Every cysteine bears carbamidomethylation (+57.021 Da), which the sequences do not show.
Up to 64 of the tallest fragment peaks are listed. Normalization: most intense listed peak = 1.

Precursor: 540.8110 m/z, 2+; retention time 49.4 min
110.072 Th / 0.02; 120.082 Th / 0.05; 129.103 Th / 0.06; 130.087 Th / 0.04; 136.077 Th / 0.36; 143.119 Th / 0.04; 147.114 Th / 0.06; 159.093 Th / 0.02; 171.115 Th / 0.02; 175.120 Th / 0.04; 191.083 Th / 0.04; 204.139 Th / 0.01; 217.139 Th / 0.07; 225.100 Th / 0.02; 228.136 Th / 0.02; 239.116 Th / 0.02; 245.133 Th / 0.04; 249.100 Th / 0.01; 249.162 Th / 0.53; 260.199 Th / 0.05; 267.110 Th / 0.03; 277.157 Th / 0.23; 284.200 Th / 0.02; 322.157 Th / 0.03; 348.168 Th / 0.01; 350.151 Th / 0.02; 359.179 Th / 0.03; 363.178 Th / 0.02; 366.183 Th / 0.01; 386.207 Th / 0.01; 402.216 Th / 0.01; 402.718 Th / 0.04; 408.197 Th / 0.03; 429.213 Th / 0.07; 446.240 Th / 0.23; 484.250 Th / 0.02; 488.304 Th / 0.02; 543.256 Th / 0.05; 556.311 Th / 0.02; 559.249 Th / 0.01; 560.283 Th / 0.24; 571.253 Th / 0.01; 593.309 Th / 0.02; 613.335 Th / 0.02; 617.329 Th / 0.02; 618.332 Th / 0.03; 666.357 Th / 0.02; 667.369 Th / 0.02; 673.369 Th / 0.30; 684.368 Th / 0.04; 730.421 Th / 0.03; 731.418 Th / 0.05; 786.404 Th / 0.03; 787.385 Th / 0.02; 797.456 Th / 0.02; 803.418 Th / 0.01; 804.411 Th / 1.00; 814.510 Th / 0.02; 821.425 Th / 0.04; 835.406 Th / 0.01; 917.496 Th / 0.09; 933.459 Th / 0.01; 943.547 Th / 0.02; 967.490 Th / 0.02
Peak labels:
147.11  y1 +K
260.20  y2 +L
488.30  y4 +IN[Deamidated]
814.51  y7 +VIN
943.55  y8 +E
267.11  b2 +HE
366.18  b3 +V
593.31  b5 +IN
821.43  b7 +IN[Deamidated]
129.10  y1-H2O
130.09  y1-NH3
249.10  b2-H2O
348.17  b3-H2O
803.42  b7-H2O
402.22  b7-H2O 2+
239.12  a2
110.07  H immonium
Interpretation: HEVININ[Deamidated]LK (medium)

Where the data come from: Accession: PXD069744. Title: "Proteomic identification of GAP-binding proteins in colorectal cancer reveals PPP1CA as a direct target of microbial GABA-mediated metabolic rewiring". The sample was prepared from Homo sapiens. The peptides come from proteins digested with trypsin. Mass spectrometer: Orbitrap Fusion Lumos. Fragmentation method: HCD.